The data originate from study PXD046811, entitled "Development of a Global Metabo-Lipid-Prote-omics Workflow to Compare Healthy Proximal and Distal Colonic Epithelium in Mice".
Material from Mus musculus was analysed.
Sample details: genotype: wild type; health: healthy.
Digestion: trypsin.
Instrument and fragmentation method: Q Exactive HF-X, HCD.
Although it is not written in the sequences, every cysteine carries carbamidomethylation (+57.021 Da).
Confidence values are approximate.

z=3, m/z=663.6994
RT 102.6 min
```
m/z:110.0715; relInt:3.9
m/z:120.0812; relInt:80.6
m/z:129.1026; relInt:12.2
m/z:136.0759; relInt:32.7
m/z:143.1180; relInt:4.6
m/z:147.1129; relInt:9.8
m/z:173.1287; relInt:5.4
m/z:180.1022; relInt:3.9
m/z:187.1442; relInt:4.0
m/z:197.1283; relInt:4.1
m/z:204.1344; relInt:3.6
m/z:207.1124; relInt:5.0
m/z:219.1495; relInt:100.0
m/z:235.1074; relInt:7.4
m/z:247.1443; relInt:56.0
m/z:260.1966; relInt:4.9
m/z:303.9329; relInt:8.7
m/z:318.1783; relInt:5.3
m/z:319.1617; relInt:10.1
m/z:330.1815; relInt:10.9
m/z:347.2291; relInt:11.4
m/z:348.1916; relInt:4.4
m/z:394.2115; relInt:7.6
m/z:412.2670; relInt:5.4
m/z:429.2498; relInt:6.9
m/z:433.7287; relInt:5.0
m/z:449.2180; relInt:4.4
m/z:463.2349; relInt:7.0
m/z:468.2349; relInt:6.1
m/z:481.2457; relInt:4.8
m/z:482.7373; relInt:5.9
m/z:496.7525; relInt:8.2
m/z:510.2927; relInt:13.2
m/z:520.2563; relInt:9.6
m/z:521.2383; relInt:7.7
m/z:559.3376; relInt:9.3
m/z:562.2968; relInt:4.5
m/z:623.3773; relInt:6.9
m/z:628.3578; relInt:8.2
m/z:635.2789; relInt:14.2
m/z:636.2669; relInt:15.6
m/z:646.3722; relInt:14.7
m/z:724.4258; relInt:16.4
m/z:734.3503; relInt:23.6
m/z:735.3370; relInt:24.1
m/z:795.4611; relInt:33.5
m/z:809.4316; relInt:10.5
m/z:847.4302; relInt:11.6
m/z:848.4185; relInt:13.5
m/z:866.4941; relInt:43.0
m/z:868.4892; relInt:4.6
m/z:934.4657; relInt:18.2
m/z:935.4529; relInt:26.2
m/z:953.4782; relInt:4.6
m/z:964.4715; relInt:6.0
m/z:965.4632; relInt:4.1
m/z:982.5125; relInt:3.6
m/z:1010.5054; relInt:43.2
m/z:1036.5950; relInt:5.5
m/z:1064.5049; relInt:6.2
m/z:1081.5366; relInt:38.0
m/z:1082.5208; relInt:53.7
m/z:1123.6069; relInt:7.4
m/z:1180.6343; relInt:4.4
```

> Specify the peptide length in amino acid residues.
The peptide is 19 residues long.

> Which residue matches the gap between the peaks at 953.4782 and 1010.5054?
A residue mass of 57.0215, that of glycine (G), matches the observed gap of 57.0272.

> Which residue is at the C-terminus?
Lysine (K)

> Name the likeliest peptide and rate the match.
1. RVGVFSYGSGLAATLYSLK (confidence 99%)

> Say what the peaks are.
internal VF-CO: 219.1495
b2-NH3++: 120.0812
internal VF: 247.1443
b10: 1010.5054
y8: 866.4941
y7: 795.4611
imm Y: 136.0759
y6: 724.4258
b6: 646.3722
y4: 510.2927
y1-H2O: 129.1026
y3: 347.2291
b7: 809.4316
y1: 147.1129
b5: 559.3376
b10-H2O++: 496.7525
b6-H2O: 628.3578
internal FS: 235.1074
y5: 623.3773
b9-H2O++: 468.2349
y10: 1036.5950
b4: 412.2670
b8++: 433.7287
internal FS-CO: 207.1124
y2: 260.1966
b9: 953.4782
b11++: 562.2968
a10: 982.5125